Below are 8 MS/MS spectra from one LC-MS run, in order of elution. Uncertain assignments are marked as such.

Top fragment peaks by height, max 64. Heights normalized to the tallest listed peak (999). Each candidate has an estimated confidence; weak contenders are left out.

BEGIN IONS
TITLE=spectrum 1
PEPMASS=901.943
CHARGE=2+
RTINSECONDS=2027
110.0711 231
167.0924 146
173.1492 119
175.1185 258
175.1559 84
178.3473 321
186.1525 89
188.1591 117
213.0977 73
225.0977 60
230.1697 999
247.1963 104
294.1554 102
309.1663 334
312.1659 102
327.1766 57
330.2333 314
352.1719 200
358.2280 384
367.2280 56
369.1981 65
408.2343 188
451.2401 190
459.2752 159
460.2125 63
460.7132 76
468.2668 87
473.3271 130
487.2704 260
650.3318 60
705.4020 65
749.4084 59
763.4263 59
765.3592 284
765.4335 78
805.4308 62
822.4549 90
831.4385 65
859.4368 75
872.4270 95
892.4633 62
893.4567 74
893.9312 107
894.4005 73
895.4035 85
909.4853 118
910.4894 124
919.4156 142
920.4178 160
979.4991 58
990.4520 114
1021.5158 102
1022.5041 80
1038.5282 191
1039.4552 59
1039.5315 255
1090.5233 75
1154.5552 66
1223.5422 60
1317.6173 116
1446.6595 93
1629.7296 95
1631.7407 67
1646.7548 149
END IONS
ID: (+229.16)-QEYDESGPSIVH(+57.02)R (prob. 0.90)
Calculated monoisotopic mass: 1801.8798 Da
Explained intensity: 50%
Cleavages seen: 10 of 12
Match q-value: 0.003
Peak labels: immonium H 110.07 | y1 175.12 | whole tag 230.17 | a1 330.23 | y2-NH3 352.17 | b1 358.23 | y2 369.20 | y3-NH3 451.24 | a2 459.28 | y3 468.27 | b2 487.27 | b3 650.33 | b4 765.36 | y6 765.43 | y7-NH3 805.43 | y7 822.45 | y8-NH3 892.46 | b5 894.40 | y8 909.49 | y8 13C 910.49 | y9 1038.53 | b10-H2O 1317.62

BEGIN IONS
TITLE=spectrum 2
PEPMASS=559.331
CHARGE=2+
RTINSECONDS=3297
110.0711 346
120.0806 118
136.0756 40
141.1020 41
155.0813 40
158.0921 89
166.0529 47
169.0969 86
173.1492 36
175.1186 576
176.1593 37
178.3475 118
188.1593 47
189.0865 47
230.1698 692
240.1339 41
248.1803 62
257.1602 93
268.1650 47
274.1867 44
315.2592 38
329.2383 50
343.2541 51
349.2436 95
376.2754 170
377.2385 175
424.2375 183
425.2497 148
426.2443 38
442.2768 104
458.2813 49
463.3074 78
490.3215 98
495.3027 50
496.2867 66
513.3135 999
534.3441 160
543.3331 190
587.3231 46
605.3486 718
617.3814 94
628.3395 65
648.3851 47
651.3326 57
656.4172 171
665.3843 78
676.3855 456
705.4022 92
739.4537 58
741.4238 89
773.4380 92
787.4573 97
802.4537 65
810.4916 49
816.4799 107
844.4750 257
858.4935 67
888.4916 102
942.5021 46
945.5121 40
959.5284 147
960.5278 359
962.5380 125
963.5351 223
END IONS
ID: (+229.16)-FLDAPAVR (prob. 0.99)
Calculated monoisotopic mass: 1116.6494 Da
Explained intensity: 58%
Cleavages seen: 7 of 7
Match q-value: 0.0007
Specificity: one end was not made by the enzyme
Peak labels: immonium F 120.08 | int(AP-CO) 141.10 | y1-NH3 158.09 | int(AP) 169.10 | y1 175.12 | whole tag 230.17 | int(APA) 240.13 | y5^2+ 257.16 | int(PAV) 268.17 | y2 274.19 | a1 349.24 | b1 377.24 | y4-NH3 425.25 | y4 442.28 | b2 490.32 | y5-NH3 496.29 | y5 513.31 | b3 605.35 | y6 628.34 | b4 676.39 | y7 741.42 | b5 773.44 | a6 816.48 | b6 844.48

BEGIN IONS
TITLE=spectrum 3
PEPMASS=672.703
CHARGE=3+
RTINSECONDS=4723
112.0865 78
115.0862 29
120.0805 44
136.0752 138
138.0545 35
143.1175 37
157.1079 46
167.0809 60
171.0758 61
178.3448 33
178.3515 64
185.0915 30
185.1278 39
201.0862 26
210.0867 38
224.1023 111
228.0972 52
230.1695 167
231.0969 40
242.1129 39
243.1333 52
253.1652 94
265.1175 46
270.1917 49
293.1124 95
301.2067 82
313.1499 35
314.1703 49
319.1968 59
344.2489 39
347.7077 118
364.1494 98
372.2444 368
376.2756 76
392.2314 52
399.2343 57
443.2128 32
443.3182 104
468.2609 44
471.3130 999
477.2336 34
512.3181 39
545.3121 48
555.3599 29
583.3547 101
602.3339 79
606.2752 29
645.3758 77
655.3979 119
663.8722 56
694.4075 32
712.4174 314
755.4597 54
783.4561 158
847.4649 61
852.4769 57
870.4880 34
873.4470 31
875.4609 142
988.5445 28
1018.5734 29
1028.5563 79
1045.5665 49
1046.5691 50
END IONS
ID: none found

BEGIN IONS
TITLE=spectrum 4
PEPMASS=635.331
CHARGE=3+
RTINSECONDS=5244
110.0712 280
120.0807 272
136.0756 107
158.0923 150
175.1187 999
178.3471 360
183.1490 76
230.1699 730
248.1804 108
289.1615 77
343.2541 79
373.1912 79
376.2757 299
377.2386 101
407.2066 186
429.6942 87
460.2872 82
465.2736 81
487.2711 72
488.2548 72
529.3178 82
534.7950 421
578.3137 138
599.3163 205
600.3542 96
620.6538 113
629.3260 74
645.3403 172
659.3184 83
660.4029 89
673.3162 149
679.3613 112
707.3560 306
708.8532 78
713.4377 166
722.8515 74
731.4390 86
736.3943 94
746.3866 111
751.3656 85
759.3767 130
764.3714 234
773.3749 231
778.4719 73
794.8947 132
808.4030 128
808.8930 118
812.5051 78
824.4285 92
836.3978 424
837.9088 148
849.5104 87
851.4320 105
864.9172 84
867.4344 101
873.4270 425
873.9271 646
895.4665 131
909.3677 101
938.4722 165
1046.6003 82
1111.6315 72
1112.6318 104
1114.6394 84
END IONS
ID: (+229.16)-FSNEEIAMATVTALR, carrying a sodium ion in place of a proton (+21.982 Da) at an undetermined site (prob. 0.90)
Peak labels: immonium F 120.08 | y1-NH3 158.09 | y1 175.12 | whole tag 230.17 | b1 377.24 | y4 460.29 | b3 578.31 | y11^2+ 599.32 | parent-H2O^3+ 629.33 | y6 660.40 | a4 679.36 | b4 707.36 | y7 731.44 | y14^2+ 764.37 | y10 1046.60

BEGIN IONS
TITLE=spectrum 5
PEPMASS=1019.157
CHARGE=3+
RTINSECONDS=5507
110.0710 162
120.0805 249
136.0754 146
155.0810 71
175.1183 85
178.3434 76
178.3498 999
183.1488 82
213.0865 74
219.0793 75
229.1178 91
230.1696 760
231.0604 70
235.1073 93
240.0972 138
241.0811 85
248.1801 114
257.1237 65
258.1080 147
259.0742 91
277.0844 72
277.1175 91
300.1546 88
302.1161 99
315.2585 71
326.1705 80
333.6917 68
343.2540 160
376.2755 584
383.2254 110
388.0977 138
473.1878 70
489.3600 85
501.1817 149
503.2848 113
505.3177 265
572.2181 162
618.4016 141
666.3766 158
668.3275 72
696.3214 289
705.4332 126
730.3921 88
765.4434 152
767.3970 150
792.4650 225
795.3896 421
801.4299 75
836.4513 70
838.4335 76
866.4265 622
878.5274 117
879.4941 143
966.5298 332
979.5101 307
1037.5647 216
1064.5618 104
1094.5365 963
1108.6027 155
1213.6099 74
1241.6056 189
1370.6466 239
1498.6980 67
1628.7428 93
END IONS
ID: (+229.16)-LC(+57.02)YVALDFEQ(+0.98)EM(+15.99)AMAASSSSLEK(+229.16) (prob. 0.55); else (+229.16)-LC(+57.02)YVALDFEQEM(+15.99)AMAASSSSLEK(+229.16) via the M+1 peak (prob. 0.20); else (+229.16)-LC(+57.02)YVALDFEQEMAM(+15.99)AASSSSLEK(+229.16) via the M+1 peak (prob. 0.15)
Peak labels, assuming the first: immonium F 120.08 | immonium Y 136.08 | whole tag 230.17 | int(ALD) 300.15 | a1 315.26 | b1 343.25 | y1 376.28 | b2 503.28 | y2 505.32 | y3 618.40 | y4 705.43 | y5 792.47 | b5 836.45 | y6 879.49 | y7 966.53 | y8 1037.56 | b7 1064.56 | y9 1108.60

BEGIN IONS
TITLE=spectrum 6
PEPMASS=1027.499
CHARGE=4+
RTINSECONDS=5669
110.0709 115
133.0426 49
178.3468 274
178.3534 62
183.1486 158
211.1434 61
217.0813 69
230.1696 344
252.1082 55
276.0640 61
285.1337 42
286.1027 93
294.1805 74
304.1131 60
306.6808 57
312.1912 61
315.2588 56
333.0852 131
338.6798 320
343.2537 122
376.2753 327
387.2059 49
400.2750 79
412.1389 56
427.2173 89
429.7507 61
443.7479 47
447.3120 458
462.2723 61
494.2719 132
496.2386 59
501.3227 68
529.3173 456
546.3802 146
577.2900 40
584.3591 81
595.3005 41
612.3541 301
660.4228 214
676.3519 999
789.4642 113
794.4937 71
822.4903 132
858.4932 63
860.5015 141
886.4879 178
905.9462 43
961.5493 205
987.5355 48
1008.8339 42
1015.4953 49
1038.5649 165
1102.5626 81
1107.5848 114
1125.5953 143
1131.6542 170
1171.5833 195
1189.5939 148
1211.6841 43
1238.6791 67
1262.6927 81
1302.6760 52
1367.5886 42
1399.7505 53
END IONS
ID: (+229.16)-IGEM(+15.99)PLTDSILC(+57.02)DGLTDAFHNC(+57.02)HMGITAENVAK(+229.16) via the M+2 peak (prob. 0.55); else (+229.16)-IGEM(+15.99)PLTDSILC(+57.02)DGLTDAFHN(+0.98)C(+57.02)HMGITAENVAK(+229.16) via the M+1 peak (prob. 0.45)
The 1 Da shift has two readings: isotope or deamidation.
Peak labels, assuming the first: immonium H 110.07 | immonium C(cam) 133.04 | int(PL-CO) 183.15 | int(PL) 211.14 | int(TD) 217.08 | whole tag 230.17 | int(HN) 252.11 | int(C(+57.02)D) 276.06 | int(FH) 285.13 | int(TDS-H2O) 286.10 | int(PLT-H2O) 294.18 | int(TDS) 304.11 | int(PLT) 312.19 | a1 315.26 | int(C(+57.02)DG) 333.09 | b1 343.25 | y1 376.28 | int(ILC(+57.02)) 387.21 | b2 400.28 | int(HNC(+57.02)) 412.14 | int(PLTD) 427.22 | y2 447.31 | a3 501.32 | b3 529.32 | y3 546.38 | b4-CH4SO 612.35 | y4 660.42 | b4 676.35 | y5 789.46 | b6-CH4SO 822.49 | a6 858.49 | y6 860.50 | b6 886.49 | y14^2+ 905.95 | y7 961.55 | b7 987.54 | b8-CH4SO 1038.56 | b8 1102.56 | b9-CH4SO 1125.60 | y9 1131.65 | b9-H2O 1171.58 | b9 1189.59 | b10-CH4SO 1238.68 | y10 1262.69 | b10 1302.68 | y11 1399.75

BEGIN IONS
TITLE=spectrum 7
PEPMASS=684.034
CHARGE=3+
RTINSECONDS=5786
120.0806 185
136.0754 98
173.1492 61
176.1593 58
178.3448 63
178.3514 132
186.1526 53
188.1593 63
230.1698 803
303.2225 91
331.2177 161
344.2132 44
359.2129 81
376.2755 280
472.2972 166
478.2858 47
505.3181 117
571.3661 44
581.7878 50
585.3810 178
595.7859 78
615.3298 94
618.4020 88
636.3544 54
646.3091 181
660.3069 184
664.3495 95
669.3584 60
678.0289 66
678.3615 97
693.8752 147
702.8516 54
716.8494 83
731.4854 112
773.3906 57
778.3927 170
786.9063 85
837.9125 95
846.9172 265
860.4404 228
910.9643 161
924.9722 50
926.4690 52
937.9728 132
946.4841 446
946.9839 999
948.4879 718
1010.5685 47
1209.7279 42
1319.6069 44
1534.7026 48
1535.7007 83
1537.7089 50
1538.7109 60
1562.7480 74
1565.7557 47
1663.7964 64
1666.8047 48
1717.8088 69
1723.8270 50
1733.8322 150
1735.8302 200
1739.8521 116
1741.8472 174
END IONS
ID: (+229.16)-TFGENYVQELLEK(+229.16) with a sodium ion in place of a proton (+21.982 Da) (unlocalised) (prob. 0.90)
Peak labels: immonium F 120.08 | immonium Y 136.08 | whole tag 230.17 | a1 303.22 | b1 331.22 | y1 376.28 | b2 478.29 | y2 505.32 | y3 618.40 | a4 636.35 | b4 664.35 | parent-H2O^3+ 678.03 | parent-NH3^3+ 678.36 | y9^2+ 693.88 | y4 731.49 | b5 778.39 | y11^2+ 786.91 | y12^2+ 860.44 | y6 1010.57 | b9 1319.61

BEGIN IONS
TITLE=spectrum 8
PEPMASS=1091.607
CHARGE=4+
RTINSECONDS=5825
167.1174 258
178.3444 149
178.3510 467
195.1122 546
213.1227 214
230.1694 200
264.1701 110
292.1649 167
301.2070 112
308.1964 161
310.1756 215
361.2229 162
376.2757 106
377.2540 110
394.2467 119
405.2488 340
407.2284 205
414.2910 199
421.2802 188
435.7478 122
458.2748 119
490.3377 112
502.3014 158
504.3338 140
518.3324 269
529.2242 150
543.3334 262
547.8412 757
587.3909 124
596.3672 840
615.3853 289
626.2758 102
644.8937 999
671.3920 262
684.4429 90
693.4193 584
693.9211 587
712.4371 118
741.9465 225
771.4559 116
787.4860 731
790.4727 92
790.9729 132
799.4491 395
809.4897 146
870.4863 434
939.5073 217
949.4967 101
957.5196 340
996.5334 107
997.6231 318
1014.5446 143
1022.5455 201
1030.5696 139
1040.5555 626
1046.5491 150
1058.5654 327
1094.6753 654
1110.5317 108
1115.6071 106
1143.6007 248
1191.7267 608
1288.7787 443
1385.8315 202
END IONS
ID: (+229.16)-ALEQQASTPPPPPPPPLLPGSSAEPPPPPPPPPLPSVGAK(+229.16) via the M+1 peak (prob. 0.90)
Calculated monoisotopic mass: 4361.4081 Da
Explained intensity: 79%
Cleavages seen: 18 of 39
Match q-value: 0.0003
Peak labels: int(PP-CO) 167.12 | int(PP) 195.11 | whole tag 230.17 | int(PPP) 292.16 | b1 301.21 | int(PPL) 308.20 | y1 376.28 | y6^2+ 394.25 | int(PPPL) 405.25 | b2 414.29 | int(PPLL) 421.28 | int(PPPPL) 502.30 | y3 504.33 | int(PPPLL) 518.33 | int(PGSSAE) 529.22 | b3 543.33 | y9^2+ 547.84 | y10^2+ 596.37 | int(PPPPLL) 615.39 | y11^2+ 644.89 | b4 671.39 | y12^2+ 693.42 | y12^2+ 13C 693.92 | y13^2+ 741.95 | a5 771.46 | y6 787.49 | y14^2+ 790.47 | y14^2+ 13C 790.97 | b5 799.45 | b6 870.49 | b7-H2O 939.51 | b7 957.52 | y8 997.62 | a8 1030.57 | b8-H2O 1040.56 | b8 1058.57 | y9 1094.68 | y10 1191.73 | y11 1288.78 | y12 1385.83

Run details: The study covers Homo sapiens and Mus musculus. Cryo-pulverized tumors lysed in 8M urea, LysC/trypsin digested, TMT11 labelled, high-pH RP fractionated (96 to 25 fractions); Fe-NTA phosphopeptide enrichment; Easy-nLC 1200 with Orbitrap Fusion Lumos, HCD. The sample: material: patient-derived xenograft tumor; clinical group: ER-positive breast cancer; fraction: 05. Enzyme: trypsin. Fragmentation by HCD.